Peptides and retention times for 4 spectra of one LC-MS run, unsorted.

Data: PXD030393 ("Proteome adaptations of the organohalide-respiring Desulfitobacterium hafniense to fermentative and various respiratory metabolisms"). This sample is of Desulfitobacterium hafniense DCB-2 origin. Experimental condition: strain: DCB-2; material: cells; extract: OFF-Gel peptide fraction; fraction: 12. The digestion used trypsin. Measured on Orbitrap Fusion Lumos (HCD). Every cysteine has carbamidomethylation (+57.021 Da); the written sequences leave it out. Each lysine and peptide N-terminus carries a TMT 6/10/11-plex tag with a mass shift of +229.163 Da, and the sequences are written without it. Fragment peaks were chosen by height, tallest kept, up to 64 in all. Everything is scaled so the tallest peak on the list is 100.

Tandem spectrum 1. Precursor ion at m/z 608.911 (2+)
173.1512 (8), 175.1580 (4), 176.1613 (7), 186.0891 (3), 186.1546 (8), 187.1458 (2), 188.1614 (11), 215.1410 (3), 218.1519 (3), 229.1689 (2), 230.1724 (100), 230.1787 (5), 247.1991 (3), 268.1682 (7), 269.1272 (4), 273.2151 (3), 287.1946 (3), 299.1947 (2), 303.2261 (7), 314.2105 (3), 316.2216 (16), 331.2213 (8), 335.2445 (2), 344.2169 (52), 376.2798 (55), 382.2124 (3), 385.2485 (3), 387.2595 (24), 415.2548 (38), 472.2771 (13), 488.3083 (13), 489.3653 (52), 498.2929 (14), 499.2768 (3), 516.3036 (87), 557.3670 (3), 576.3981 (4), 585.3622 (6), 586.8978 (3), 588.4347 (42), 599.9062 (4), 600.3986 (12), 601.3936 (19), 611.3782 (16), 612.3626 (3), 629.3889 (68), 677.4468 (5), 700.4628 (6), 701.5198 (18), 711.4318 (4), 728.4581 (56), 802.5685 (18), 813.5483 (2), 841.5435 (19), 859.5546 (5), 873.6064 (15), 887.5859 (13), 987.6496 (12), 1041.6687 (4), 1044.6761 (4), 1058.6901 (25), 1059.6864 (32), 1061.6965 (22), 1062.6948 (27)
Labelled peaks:
376.2798,y1
489.3653,y2
588.4347,y3
701.5198,y4
802.5685,y5
873.6064,y6
344.2169,b1
415.2548,b2
516.3036,b3
629.3889,b4
728.4581,b5
841.5435,b6
498.2929,b3-H2O
499.2768,b3-NH3
611.3782,b4-H2O
612.3626,b4-NH3
711.4318,b5-NH3
316.2216,a1
387.2595,a2
488.3083,a3
601.3936,a4
700.4628,a5
813.5483,a6
599.9062,prec-H2O^2+
600.3986,prec-NH3^2+
187.1458,int TI-CO
215.1410,int TI
314.2105,int TIV
385.2485,int ATIV
230.1724,intact tag
Call: NATIVLK, probability 99%
Retention time: 77.7 min

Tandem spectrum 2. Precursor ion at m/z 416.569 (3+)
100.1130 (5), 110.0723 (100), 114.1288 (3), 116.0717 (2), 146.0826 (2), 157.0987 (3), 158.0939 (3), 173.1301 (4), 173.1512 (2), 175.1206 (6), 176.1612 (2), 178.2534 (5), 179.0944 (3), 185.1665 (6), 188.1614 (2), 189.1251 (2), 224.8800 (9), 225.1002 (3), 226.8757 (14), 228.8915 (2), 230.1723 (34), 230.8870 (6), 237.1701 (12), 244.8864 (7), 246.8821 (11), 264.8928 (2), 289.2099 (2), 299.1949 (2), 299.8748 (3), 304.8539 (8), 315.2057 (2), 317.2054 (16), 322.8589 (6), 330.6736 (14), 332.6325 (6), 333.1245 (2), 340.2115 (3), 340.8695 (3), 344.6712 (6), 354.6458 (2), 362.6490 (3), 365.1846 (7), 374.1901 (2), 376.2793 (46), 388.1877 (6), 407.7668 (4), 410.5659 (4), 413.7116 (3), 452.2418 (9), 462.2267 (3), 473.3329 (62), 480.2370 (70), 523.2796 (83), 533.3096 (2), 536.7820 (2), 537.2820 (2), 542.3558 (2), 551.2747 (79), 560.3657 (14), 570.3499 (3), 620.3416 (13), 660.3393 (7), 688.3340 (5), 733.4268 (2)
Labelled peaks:
376.2793,y1
473.3329,y2
237.1701,y2^2+
560.3657,y3
317.2054,b1
480.2370,b2
551.2747,b3
688.3340,b4
344.6712,b4^2+
388.1877,b5^2+
542.3558,y3-H2O
340.2115,y4-H2O^2+
462.2267,b2-H2O
289.2099,a1
452.2418,a2
523.2796,a3
660.3393,a4
410.5659,prec-H2O^3+
225.1002,int HS
110.0723,H immonium
230.1723,intact tag
Call: SM(diox)AHSPK, probability 90%
Retention time: 41.3 min

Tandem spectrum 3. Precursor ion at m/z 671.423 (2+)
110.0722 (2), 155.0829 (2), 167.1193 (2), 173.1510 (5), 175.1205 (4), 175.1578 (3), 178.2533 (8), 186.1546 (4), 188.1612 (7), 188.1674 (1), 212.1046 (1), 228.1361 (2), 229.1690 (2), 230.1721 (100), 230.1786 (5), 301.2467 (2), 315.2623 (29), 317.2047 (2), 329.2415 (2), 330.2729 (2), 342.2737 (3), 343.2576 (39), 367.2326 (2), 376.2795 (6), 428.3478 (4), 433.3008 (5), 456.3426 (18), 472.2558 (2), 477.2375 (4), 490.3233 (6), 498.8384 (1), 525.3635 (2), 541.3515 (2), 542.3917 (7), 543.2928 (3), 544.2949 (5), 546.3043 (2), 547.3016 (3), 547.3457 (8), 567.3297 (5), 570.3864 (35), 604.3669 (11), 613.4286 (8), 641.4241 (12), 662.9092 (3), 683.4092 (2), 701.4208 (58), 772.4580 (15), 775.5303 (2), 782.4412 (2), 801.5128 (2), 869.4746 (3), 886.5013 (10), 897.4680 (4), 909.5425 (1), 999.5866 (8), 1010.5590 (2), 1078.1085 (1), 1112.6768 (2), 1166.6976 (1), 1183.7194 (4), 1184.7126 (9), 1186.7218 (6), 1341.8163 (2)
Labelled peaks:
376.2795,y1
433.3008,y2
490.3233,y3
547.3457,y4
604.3669,y5
701.4208,y6
772.4580,y7
886.5013,y8
999.5866,y9
343.2576,b1
456.3426,b2
570.3864,b3
641.4241,b4
909.5425,b8
869.4746,y8-NH3
315.2623,a1
428.3478,a2
542.3917,a3
613.4286,a4
662.9092,prec-NH3^2+
155.0829,int PG
212.1046,int PGG
228.1361,int IN
230.1721,intact tag
Call: IINAPGGGGK, probability 99%
Retention time: 70.8 min

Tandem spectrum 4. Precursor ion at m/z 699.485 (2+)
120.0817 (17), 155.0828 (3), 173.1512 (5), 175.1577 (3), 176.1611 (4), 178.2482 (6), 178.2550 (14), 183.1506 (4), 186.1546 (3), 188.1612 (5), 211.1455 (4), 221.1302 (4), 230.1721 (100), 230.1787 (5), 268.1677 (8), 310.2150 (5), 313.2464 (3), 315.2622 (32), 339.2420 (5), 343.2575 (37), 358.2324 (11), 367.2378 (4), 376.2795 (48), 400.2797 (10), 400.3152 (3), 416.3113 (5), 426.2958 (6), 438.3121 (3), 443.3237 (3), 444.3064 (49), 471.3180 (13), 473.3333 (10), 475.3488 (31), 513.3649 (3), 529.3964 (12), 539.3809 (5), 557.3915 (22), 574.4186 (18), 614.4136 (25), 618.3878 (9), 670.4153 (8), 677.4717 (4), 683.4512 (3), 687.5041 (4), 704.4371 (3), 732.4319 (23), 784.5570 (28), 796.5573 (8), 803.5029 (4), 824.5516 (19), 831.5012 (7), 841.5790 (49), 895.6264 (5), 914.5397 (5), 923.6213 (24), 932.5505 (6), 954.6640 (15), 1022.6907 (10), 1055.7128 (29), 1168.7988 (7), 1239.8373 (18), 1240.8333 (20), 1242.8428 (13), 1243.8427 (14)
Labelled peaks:
376.2795,y1
475.3488,y2
574.4186,y3
687.5041,y4
784.5570,y5
841.5790,y6
954.6640,y7
1055.7128,y8
343.2575,b1
444.3064,b2
557.3915,b3
614.4136,b4
824.5516,b6
923.6213,b7
1022.6907,b8
426.2958,b2-H2O
539.3809,b3-H2O
315.2622,a1
416.3113,a2
529.3964,a3
796.5573,a6
895.6264,a7
155.0828,int GP
183.1506,int PL-CO
211.1455,int PL
268.1677,int IGP
310.2150,int PLV
367.2378,int GPLV
230.1721,intact tag
Call: ITIGPLVVK, probability 99%
Retention time: 108.4 min